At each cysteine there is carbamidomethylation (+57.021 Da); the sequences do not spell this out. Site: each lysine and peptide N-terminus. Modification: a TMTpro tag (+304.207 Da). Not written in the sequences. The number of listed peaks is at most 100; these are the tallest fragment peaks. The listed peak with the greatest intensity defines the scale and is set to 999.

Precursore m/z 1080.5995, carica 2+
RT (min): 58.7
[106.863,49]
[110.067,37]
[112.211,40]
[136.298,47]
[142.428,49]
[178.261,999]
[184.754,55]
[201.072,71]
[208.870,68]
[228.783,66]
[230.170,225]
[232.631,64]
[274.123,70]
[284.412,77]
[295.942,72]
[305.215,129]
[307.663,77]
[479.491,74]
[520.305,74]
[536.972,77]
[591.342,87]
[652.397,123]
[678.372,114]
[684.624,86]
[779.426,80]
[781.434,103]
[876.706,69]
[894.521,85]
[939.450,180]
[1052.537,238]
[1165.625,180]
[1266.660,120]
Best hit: GSAASTCILTIESKN [high, 99%]
Formula: C79[13C]14H160N20[15N]4O31S | Calculated monoisotopic mass: 2159.1753 Da | Mass error: +4.2 ppm | Intensity explained: 39% | Bonds covered: 10 of 14 | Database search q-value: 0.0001 | From protein: Nexilin (Nexn, A0A0G2JGI1) | Organism: Mus musculus | Neutral mass: 2159.184 Da | Order taken from the database: G1-A3, S13-N15
Fragment ions:
y3: 652.397
y4: 781.434
y5: 894.521
b3: 520.305
b4: 591.342
b5: 678.372
b6: 779.426
b7: 939.450
b8: 1052.537
b9: 1165.625
b10: 1266.660
cleaved tag: 305.215

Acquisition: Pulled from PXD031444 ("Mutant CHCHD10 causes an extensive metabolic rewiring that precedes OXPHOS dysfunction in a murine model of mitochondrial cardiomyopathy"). Sample organism: Mus musculus. The sample: material: heart. Digestion enzyme: trypsin. Instrument: Orbitrap Fusion Lumos, HCD.